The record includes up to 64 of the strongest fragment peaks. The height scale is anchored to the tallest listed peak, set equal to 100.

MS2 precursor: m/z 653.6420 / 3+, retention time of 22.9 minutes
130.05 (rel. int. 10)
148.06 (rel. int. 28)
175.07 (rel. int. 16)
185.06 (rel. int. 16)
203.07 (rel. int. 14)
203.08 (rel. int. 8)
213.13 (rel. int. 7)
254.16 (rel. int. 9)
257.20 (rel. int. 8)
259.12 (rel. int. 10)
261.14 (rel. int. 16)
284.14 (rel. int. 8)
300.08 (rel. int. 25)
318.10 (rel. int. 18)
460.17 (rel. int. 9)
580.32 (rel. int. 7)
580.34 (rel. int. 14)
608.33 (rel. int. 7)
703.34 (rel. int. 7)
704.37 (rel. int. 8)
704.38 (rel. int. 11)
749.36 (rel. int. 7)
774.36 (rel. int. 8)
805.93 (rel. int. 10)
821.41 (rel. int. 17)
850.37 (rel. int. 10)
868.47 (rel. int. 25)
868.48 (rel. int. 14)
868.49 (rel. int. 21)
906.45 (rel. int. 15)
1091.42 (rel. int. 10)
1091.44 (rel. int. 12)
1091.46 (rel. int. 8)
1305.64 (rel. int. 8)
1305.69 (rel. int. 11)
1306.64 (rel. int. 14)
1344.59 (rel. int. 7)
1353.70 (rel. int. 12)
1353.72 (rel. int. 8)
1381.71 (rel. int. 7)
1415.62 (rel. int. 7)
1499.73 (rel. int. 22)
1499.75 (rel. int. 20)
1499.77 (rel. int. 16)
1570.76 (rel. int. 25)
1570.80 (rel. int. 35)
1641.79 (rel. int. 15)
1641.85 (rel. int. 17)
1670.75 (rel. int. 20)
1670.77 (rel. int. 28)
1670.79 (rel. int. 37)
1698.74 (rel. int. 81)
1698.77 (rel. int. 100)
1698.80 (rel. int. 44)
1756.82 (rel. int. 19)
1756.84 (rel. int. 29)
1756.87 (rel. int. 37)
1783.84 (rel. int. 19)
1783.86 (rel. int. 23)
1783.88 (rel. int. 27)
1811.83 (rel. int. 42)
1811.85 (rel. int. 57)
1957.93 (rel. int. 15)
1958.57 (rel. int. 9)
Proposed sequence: DSDAASQRMEPRAPWIE
Match confidence: 99%
PTMs: none
Theoretical neutral mass: 1957.8952 Da
Error: +4.6 ppm
Explained intensity: 44%
Bond coverage: 9 of 16
Taxon: Homo sapiens
Observed mass: 1957.904 Da
Residues the ladder does not order: D1-S2, S6-E10, P11-R12, P14-W15
Interpreted peaks:
130.05 (rel. int. 10) = y1-H2O
148.06 (rel. int. 28) = y1
175.07 (rel. int. 16) = a2
185.06 (rel. int. 16) = b2-H2O
203.07 (rel. int. 14) = b2
203.08 (rel. int. 8) = ?
213.13 (rel. int. 7) = ?
254.16 (rel. int. 9) = ?
257.20 (rel. int. 8) = ?
259.12 (rel. int. 10) = ?
261.14 (rel. int. 16) = y2
284.14 (rel. int. 8) = ?
300.08 (rel. int. 25) = b3-H2O
318.10 (rel. int. 18) = b3
460.17 (rel. int. 9) = b5
580.32 (rel. int. 7) = ?
580.34 (rel. int. 14) = ?
608.33 (rel. int. 7) = internal PRAPW
703.34 (rel. int. 7) = ?
704.37 (rel. int. 8) = ?
704.38 (rel. int. 11) = ?
749.36 (rel. int. 7) = ?
774.36 (rel. int. 8) = ?
805.93 (rel. int. 10) = ?
821.41 (rel. int. 17) = y14 2+
850.37 (rel. int. 10) = ?
868.47 (rel. int. 25) = y7
868.48 (rel. int. 14) = ?
868.49 (rel. int. 21) = ?
906.45 (rel. int. 15) = b16 2+
1091.42 (rel. int. 10) = ?
1091.44 (rel. int. 12) = b10
1091.46 (rel. int. 8) = ?
1305.64 (rel. int. 8) = ?
1305.69 (rel. int. 11) = ?
1306.64 (rel. int. 14) = ?
1344.59 (rel. int. 7) = b12
1353.70 (rel. int. 12) = ?
1353.72 (rel. int. 8) = ?
1381.71 (rel. int. 7) = ?
1415.62 (rel. int. 7) = b13
1499.73 (rel. int. 22) = ?
1499.75 (rel. int. 20) = y12
1499.77 (rel. int. 16) = ?
1570.76 (rel. int. 25) = y13
1570.80 (rel. int. 35) = ?
1641.79 (rel. int. 15) = y14
1641.85 (rel. int. 17) = ?
1670.75 (rel. int. 20) = ?
1670.77 (rel. int. 28) = a15
1670.79 (rel. int. 37) = ?
1698.74 (rel. int. 81) = ?
1698.77 (rel. int. 100) = b15
1698.80 (rel. int. 44) = ?
1756.82 (rel. int. 19) = ?
1756.84 (rel. int. 29) = y15
1756.87 (rel. int. 37) = ?
1783.84 (rel. int. 19) = ?
1783.86 (rel. int. 23) = a16
1783.88 (rel. int. 27) = ?
1811.83 (rel. int. 42) = ?
1811.85 (rel. int. 57) = b16
1957.93 (rel. int. 15) = ?
1958.57 (rel. int. 9) = ?

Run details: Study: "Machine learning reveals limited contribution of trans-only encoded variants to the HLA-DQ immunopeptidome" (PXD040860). Derived from Homo sapiens. Sample details: run type: fraction series; strain: IHW09100; material: HLA-homozygous B lymphoblastoid cells; medium: RPMI with 15% fetal bovine serum and sodium pyruvate; extract: HLA-DQ-bound peptides (SPVL3 antibody affinity eluate); fraction: RP-HPLC fraction 21. Data were acquired on peptides that had not been treated with a protease. Instrument for these spectra: TripleTOF 5600.